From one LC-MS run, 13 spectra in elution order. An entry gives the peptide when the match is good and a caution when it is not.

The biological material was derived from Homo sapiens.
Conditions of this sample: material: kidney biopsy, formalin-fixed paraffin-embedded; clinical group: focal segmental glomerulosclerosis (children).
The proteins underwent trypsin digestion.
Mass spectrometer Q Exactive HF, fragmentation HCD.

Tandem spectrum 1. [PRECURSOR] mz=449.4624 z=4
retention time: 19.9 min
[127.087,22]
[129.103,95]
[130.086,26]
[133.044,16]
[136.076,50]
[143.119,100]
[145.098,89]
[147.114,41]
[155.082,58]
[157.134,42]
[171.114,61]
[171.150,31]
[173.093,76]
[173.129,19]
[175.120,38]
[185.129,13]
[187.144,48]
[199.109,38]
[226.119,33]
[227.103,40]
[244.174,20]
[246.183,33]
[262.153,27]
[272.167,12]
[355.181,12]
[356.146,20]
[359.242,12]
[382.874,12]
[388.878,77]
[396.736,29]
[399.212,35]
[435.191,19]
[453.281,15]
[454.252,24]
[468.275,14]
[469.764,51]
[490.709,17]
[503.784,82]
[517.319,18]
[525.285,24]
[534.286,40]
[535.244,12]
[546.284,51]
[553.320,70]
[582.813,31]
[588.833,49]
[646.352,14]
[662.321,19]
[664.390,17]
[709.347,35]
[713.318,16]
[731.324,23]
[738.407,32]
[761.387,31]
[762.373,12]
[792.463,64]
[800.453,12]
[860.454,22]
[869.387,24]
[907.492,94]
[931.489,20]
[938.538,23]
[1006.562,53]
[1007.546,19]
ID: KLPEEEAEC[+57.0215]YFHSR (90%)
Mass error: +9.0 ppm
Cleavages seen: 6 of 13
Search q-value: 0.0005
Species: Homo sapiens
Identified fragments: immonium C(cam) = 133.044, immonium Y = 136.076, y1+ = 175.120, y2+ = 262.153, y5++ = 355.181, y3+ = 399.212, y6++ = 435.191, y7-H2O++ = 490.709, y4+ = 546.284, y5+ = 709.347, y6+ = 869.387

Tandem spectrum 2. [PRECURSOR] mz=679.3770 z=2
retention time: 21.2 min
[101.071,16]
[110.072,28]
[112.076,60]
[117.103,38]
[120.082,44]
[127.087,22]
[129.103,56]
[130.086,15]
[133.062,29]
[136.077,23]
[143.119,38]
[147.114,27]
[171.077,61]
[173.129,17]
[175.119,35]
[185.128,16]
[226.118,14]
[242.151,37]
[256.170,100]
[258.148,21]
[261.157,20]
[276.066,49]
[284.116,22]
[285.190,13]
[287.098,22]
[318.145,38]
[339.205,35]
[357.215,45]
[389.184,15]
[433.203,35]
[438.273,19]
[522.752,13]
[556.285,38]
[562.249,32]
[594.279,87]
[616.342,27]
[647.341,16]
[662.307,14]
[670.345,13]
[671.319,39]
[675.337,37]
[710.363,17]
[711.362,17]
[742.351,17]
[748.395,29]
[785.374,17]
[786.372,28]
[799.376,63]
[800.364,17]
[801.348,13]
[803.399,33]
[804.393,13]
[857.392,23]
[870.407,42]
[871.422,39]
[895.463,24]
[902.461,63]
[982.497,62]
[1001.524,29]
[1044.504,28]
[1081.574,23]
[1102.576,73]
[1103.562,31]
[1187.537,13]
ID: VK[+27.9949]TVVQLEGDNK (85%)
Mass error: +10.7 ppm
Cleavages seen: 9 of 11
Identified fragments: immonium Q = 101.071, y1-H2O+ = 129.103, y1-NH3+ = 130.086, y1+ = 147.114, b2+ = 256.170, y2+ = 261.157, int(GDN) = 287.098, b3-H2O+ = 339.205, b3+ = 357.215, y4+ = 433.203, b4-H2O+ = 438.273, y5+ = 562.249, y6+ = 675.337, y7-H2O+ = 785.374, y7-NH3+ = 786.372, y7+ = 803.399, y8+ = 902.461, y9+ = 1001.524, y10+ = 1102.576

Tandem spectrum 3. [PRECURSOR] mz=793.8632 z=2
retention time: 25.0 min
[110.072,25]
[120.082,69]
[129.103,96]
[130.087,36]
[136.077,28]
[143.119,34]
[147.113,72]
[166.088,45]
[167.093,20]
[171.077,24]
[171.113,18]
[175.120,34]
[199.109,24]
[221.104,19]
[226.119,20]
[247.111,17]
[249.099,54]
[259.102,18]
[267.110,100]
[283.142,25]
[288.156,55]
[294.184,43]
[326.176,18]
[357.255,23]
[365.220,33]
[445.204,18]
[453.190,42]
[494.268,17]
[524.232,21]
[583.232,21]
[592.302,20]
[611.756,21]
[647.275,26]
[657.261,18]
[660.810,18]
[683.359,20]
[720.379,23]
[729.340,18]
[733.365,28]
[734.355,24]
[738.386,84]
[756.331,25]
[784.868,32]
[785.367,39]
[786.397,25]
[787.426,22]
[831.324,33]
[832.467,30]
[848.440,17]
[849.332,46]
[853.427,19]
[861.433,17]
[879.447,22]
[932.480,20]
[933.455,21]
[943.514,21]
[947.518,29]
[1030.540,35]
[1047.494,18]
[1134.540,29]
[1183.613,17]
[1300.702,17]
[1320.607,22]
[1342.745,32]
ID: EHWSH[+57.0215]DPFEAFK (75%)
Identified fragments: immonium H = 110.072, immonium F = 120.082, y1-H2O+ = 129.103, y1-NH3+ = 130.087, y1+ = 147.113, b2-H2O+ = 249.099, b2+ = 267.110, y2+ = 294.184, y3+ = 365.220, b3+ = 453.190, y4+ = 494.268, int(WSH[+57.0215]D) = 583.232, b9++ = 611.756, b10++ = 647.275, y10++ = 660.810, y6-H2O+ = 720.379, y11++ = 729.340, y6+ = 738.386, b6-H2O+ = 831.324, b6+ = 849.332, y8+ = 1047.494, y9+ = 1134.540, y10+ = 1320.607

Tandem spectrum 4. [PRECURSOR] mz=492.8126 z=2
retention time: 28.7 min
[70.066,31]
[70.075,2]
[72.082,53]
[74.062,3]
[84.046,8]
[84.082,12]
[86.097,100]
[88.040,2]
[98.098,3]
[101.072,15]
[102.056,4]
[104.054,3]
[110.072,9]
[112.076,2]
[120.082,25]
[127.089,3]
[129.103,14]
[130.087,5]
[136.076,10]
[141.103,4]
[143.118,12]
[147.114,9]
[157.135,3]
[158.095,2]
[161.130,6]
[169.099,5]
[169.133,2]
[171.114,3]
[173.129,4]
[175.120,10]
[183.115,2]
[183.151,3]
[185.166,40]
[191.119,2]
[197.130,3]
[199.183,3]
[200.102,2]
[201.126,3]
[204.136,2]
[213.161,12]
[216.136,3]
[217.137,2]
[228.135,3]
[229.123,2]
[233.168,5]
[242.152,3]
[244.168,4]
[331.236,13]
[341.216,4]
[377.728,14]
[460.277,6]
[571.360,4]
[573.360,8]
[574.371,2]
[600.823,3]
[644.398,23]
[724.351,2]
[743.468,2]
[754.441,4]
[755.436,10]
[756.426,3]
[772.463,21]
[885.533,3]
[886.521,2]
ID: VLQALEGLK[+14.0157] (30%); VLQALE[+14.0157]GLK (15%)
The doubt is over which residue is modified.
Identified fragments, taking the likeliest candidate: immonium V = 72.082, immonium E-H2O = 84.046, immonium L/I = 86.097, immonium Q = 101.072, immonium E = 102.056, y1-H2O+ = 143.118, y1+ = 161.130, int(GL) = 171.114, a2+ = 185.166, int(QA) = 200.102, b2+ = 213.161, int(LQ) = 242.152, y3+ = 331.236, b3+ = 341.216, y7-H2O++ = 377.728, y4+ = 460.277, y5+ = 573.360, y6+ = 644.398, y7-H2O+ = 754.441, y7-NH3+ = 755.436, y7+ = 772.463, y8+ = 885.533

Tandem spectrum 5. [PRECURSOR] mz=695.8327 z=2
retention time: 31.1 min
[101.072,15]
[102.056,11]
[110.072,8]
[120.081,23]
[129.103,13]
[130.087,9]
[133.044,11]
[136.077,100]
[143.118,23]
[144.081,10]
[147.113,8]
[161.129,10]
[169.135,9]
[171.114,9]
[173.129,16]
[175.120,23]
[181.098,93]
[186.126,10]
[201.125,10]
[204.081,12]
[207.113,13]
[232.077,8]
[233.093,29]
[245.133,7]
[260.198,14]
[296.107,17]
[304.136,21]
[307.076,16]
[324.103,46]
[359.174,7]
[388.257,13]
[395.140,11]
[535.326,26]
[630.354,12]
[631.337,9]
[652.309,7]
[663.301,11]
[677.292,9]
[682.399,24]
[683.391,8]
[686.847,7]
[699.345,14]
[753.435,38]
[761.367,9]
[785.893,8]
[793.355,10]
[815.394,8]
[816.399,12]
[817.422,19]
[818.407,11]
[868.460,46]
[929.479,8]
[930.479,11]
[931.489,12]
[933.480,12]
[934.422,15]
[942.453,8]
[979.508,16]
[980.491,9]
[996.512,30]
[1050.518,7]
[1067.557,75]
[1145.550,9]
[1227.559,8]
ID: unknown

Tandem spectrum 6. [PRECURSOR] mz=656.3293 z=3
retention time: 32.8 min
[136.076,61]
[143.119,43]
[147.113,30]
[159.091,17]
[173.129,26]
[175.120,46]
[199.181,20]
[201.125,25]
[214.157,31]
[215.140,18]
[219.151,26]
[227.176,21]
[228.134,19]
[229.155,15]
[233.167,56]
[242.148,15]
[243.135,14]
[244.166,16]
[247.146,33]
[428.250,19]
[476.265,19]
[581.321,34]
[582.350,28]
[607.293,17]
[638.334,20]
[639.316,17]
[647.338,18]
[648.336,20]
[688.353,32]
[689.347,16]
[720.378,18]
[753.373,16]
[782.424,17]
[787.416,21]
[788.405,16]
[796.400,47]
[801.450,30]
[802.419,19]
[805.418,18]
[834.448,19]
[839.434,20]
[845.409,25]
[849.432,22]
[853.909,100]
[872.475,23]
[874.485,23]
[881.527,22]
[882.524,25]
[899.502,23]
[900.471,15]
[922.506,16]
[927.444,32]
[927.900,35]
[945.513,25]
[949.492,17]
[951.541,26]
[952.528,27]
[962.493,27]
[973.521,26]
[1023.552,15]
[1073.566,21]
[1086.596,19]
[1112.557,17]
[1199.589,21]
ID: LFDSNNDGK[+14.0157]LELTEMAR (85%)
Mass error: +9.9 ppm
Cleavages seen: 9 of 16
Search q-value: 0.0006
Species: Homo sapiens
Identified fragments: y1+ = 175.120, a2+ = 233.167, int(DGK[+14.0157]L) = 428.250, y10++ = 581.321, y5+ = 607.293, y6+ = 720.378, y14++ = 796.400, y15-NH3++ = 845.409, y7+ = 849.432, y15++ = 853.909, y16++ = 927.444, y8+ = 962.493, y9-H2O+ = 1086.596

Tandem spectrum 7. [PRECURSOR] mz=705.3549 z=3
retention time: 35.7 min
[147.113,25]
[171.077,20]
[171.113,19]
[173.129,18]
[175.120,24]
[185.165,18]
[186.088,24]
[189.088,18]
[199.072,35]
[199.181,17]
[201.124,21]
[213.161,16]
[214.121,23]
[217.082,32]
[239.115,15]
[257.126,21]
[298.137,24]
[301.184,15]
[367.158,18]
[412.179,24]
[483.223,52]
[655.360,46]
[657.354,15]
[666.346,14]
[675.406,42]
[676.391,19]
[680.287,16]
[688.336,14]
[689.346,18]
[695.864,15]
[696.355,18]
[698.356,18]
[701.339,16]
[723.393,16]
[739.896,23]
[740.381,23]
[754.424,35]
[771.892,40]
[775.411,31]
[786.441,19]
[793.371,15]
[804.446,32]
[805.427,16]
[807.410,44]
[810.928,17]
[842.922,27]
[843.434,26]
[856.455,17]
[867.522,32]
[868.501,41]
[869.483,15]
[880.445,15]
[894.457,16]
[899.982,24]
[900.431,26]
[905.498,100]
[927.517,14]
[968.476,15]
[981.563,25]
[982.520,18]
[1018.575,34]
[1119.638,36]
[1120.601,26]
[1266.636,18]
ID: ESVNAAFEM[+15.9949]TLTEGSK[+14.0157]LEK (60%); ESVNAAFEM[+15.9949]TLTEGSKLE[+14.0157]K (25%)
The doubt is over which residue is modified.
Species: Homo sapiens
Identified fragments, taking the likeliest candidate: y1+ = 147.113, int(NA) = 186.088, a2+ = 189.088, b2-H2O+ = 199.072, int(VN) = 214.121, b2+ = 217.082, int(NAA) = 257.126, b3-H2O+ = 298.137, y5-NH3++ = 301.184, b4-H2O+ = 412.179, b5-H2O+ = 483.223, y6+ = 675.406, y12-H2O++ = 689.346, y12++ = 698.356, y13-CH4SO++ = 739.896, y13++ = 771.892, y14-CH4SO++ = 775.411, y7-H2O+ = 786.441, y7+ = 804.446, y14++ = 807.410, y15-CH4SO++ = 810.928, y15++ = 842.922, y8+ = 905.498, y9+ = 1018.575, y10+ = 1119.638

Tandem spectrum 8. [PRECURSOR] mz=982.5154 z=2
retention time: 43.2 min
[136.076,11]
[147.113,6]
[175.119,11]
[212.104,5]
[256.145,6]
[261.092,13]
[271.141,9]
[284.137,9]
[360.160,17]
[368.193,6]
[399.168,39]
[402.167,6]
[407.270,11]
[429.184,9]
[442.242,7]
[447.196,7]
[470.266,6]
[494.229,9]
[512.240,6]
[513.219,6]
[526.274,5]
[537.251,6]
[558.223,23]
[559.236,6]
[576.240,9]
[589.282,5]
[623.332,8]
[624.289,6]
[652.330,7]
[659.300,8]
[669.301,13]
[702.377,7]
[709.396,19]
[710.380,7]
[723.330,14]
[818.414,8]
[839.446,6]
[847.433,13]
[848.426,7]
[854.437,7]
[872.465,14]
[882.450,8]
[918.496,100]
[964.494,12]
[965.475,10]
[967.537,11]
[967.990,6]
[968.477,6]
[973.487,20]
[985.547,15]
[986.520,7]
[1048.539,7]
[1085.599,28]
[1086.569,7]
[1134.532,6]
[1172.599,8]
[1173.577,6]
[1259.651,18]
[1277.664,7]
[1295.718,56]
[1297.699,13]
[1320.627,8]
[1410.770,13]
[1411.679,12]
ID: VGNPWDPNVLYGPLH[+57.0215]TK (75%)
Identified fragments: immonium Y = 136.076, y1+ = 147.113, b3+ = 271.141, b4+ = 368.193, int(PWD) = 399.168, y3+ = 442.242, b5-NH3+ = 537.251, b6+ = 669.301, y6+ = 709.396, y14++ = 847.433, y7+ = 872.465, y8-H2O+ = 967.537, y8+ = 985.547, y11+ = 1295.718

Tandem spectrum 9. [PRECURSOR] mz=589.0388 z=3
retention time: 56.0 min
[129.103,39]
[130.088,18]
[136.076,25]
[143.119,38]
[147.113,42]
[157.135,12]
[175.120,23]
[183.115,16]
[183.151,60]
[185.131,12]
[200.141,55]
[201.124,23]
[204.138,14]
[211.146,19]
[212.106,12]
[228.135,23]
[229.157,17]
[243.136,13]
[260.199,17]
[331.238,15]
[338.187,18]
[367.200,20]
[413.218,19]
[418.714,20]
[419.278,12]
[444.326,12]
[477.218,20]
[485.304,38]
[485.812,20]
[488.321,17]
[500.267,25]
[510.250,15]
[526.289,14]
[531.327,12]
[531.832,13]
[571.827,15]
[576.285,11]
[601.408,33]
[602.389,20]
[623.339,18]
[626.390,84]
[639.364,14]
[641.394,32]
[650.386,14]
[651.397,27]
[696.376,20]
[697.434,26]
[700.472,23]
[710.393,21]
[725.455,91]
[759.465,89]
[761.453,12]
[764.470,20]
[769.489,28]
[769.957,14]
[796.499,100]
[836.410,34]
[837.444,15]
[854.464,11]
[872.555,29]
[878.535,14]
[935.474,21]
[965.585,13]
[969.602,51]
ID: VAAK[+14.0157]LEVAPISDIIAIK (40%); VAAKLE[+14.0157]VAPISDIIAIK (15%)
The doubt is over which residue is modified.
Identified fragments, taking the likeliest candidate: y1-H2O+ = 129.103, y1-NH3+ = 130.088, a2+ = 143.119, y1+ = 147.113, y2+ = 260.199, y3+ = 331.238, y4+ = 444.326, y9++ = 485.304, int(PISDI) = 526.289, b6+ = 626.390, b7+ = 725.455, y7+ = 759.465, b8+ = 796.499, y8+ = 872.555, y9+ = 969.602

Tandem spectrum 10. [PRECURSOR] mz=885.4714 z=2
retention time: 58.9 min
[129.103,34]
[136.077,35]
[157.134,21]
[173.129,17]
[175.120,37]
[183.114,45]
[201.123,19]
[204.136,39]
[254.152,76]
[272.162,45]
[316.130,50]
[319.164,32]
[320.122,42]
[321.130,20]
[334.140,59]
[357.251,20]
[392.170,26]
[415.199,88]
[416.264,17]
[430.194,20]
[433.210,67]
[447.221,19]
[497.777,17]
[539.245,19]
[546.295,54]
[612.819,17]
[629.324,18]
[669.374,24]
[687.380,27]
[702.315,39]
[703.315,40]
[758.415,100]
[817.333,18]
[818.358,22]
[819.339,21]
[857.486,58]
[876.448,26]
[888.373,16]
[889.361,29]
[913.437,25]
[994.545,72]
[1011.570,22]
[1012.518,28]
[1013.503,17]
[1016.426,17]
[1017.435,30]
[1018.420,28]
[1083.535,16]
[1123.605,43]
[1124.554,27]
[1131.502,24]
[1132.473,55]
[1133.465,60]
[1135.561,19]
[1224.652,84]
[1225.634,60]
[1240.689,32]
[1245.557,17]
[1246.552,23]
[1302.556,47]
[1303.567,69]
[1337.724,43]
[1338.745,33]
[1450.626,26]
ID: [+27.9949]-FGTVLTEHVAAAELGAR (85%)
Mass error: +9.9 ppm
Cleavages seen: 11 of 16
Species: Homo sapiens
Identified fragments: int(TV-CO) = 173.129, y1+ = 175.120, int(TV-H2O) = 183.114, int(TV) = 201.123, b3-H2O+ = 316.130, b3+ = 334.140, b4-H2O+ = 415.199, y4+ = 416.264, b4+ = 433.210, y10++ = 497.777, b5+ = 546.295, y12++ = 612.819, b6-H2O+ = 629.324, y13++ = 669.374, y7+ = 687.380, y8+ = 758.415, y9+ = 857.486, parent-H2O++ = 876.448, b8+ = 913.437, y10+ = 994.545, b9+ = 1012.518, b10+ = 1083.535, y11+ = 1123.605, y12+ = 1224.652, b12+ = 1225.634, y13+ = 1337.724

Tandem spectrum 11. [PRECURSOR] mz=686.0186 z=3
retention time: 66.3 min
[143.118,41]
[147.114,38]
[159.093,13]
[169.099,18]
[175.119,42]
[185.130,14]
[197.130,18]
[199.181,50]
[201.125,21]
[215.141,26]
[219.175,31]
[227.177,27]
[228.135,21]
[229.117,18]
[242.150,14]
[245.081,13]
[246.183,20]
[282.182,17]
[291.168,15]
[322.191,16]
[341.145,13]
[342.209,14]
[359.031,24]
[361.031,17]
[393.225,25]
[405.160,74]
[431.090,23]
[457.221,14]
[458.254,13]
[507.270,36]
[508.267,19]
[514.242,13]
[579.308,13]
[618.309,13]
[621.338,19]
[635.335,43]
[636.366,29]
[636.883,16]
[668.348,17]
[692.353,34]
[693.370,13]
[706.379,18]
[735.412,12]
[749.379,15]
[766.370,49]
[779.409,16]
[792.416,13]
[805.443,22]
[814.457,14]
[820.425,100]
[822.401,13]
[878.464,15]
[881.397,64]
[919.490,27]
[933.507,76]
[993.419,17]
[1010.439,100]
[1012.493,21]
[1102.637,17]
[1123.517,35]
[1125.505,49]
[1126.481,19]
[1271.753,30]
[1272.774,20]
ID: IK[+14.0157]SDYAQLLEDMQNAFR (65%); IKSD[+14.0157]YAQLLEDMQNAFR (20%)
The doubt is over which residue is modified.
Species: Homo sapiens
Identified fragments, taking the likeliest candidate: y1+ = 175.119, y2+ = 322.191, y3+ = 393.225, b4+ = 458.254, y4+ = 507.270, b10-H2O++ = 579.308, y5-NH3+ = 618.309, y5+ = 635.335, b6+ = 692.353, y6+ = 766.370, b7+ = 820.425, y7+ = 881.397, b8+ = 933.507, y8-NH3+ = 993.419, y8+ = 1010.439, y9+ = 1123.517

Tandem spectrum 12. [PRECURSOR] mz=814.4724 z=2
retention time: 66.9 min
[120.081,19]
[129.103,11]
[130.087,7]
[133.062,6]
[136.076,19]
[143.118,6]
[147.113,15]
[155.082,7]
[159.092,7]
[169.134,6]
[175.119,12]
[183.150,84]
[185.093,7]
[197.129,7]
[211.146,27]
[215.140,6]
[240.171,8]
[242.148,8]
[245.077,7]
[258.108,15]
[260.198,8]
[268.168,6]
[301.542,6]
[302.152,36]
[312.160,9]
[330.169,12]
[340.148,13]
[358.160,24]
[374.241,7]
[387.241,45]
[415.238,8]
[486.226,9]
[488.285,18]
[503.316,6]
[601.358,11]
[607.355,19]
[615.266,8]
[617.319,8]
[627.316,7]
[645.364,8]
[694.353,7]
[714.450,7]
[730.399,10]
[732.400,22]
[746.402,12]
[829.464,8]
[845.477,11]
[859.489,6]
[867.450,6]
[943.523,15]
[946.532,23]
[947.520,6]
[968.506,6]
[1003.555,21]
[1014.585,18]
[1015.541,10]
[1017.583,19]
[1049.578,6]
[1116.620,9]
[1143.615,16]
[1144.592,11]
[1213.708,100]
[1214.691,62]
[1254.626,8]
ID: FGPIPLGSLGWK[+27.9949]TVK (85%)
Mass error: +10.4 ppm
Cleavages seen: 8 of 14
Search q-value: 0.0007
Species: Homo sapiens
Identified fragments: immonium F = 120.081, y1-H2O+ = 129.103, y1-NH3+ = 130.087, y1+ = 147.113, immonium W = 159.092, int(GPI) = 268.168, b3+ = 302.152, a4+ = 387.241, b4+ = 415.238, y4+ = 503.316, y11++ = 607.355, b14-H2O++ = 732.400, y7+ = 859.489, y8+ = 946.532, y9+ = 1003.555, y10+ = 1116.620, y11+ = 1213.708

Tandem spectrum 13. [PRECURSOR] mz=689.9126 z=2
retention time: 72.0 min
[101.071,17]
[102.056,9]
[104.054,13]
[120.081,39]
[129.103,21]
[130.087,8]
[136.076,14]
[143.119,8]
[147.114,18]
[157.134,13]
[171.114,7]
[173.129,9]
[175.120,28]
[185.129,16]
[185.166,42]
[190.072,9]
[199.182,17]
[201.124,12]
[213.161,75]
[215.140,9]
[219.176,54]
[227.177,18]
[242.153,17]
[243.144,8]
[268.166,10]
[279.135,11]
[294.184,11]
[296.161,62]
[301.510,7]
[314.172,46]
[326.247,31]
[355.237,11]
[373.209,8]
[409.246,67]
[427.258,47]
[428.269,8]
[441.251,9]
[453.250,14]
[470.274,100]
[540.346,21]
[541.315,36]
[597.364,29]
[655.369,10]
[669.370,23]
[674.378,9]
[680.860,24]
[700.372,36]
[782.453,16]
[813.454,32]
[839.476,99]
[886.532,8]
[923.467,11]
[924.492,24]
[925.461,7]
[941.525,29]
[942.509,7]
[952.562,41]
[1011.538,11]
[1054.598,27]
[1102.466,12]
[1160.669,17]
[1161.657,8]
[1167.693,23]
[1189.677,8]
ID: [+27.9949]-LATLLGLQAPPTR (80%); LAT[+27.9949]LLGLQAPPTR (5%)
The doubt is over which residue is modified.
Species: Homo sapiens
Identified fragments, taking the likeliest candidate: immonium Q = 101.071, int(LG-CO) = 143.119, int(LG) = 171.114, y1+ = 175.120, a2+ = 185.129, int(LL-CO) = 199.182, int(TL) = 215.140, int(LL) = 227.177, int(LQ) = 242.153, b3-H2O+ = 296.161, b3+ = 314.172, b4-H2O+ = 409.246, b4+ = 427.258, y4-NH3+ = 453.250, y4+ = 470.274, b5+ = 540.346, y5+ = 541.315, b6+ = 597.364, y6+ = 669.370, y7+ = 782.453, y8+ = 839.476, y9+ = 952.562